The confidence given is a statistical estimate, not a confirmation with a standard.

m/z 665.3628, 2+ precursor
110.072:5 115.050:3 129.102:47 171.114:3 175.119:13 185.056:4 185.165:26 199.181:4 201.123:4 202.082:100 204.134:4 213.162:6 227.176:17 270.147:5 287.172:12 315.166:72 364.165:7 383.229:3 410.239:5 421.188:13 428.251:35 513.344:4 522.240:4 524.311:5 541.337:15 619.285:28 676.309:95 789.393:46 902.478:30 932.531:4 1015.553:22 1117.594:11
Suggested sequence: SNILLLGPTGC[+57.0215]GK, probability 0.50; alternatively SNILLIGPTGC[+57.0215]GK, probability 0.50
Peak annotations under the best match:
- b2, 202.08
- y7, 676.31
- b3, 315.17
- y1-H2O, 129.10
- y8, 789.39
- b4, 428.25
- y9, 902.48
- y6, 619.29
- y10, 1015.55
- int. IL, 227.18
- b5, 541.34
- y4, 421.19
- a3, 287.17
- y3, 364.17
- b5-NH3, 524.31
- b4-H2O, 410.24
- int. IL-CO, 199.18
- y2, 204.13
- b2-NH3, 185.06
- a5, 513.34
- y5, 522.24
- int. LG, 171.11

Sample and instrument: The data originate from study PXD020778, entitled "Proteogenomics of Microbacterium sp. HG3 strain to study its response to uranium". The analysed material came from Microbacterium sp. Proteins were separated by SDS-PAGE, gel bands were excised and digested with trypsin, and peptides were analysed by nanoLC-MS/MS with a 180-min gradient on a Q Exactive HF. Sample conditions: strain: HG3. Digestion protease: trypsin. Source instrument: Q Exactive HF.